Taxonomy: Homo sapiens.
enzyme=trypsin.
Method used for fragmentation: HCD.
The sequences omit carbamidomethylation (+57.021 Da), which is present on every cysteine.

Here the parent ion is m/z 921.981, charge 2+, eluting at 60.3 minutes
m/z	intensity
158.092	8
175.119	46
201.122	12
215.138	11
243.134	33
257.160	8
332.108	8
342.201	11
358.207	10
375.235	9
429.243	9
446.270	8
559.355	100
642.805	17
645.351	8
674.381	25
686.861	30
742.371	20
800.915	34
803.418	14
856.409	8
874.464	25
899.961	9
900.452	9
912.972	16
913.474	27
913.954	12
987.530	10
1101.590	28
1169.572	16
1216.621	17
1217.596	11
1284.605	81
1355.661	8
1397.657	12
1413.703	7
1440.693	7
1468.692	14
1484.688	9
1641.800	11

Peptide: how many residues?
The peptide is 16 residues long.

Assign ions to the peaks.
y5 559.355
b11 1284.605
y1 175.119
y14++ 800.915
b2 243.134
y12++ 686.861
y10 1101.590
prec-NH3++ 913.474
y6 674.381
y8 874.464
b6 742.371
y11 1216.621
b11++ 642.805
b10 1169.572
prec-H2O++ 912.972
y7 803.418
internal TV 201.122
a2 215.138
b3 342.201
y3-NH3 358.207
y3 375.235
y4-NH3 429.243
y4 446.270
y2-NH3 257.160
y1-NH3 158.092
b7 856.409

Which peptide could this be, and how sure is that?
LEVERDNLAQ(+0.98)DLATVR [99%]

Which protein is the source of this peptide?
Glial fibrillary acidic protein (GFAP, P14136), residues 137 to 152.

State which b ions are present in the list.
b2, b3, b6, b7, b10 and b11.

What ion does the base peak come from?
m/z 559.355 corresponds to y5, i.e. the last 5 residues (LATVR), charge 1+.

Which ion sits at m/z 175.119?
The identity of the m/z 175.119 peak is y1: the last residue (R), charge 1+.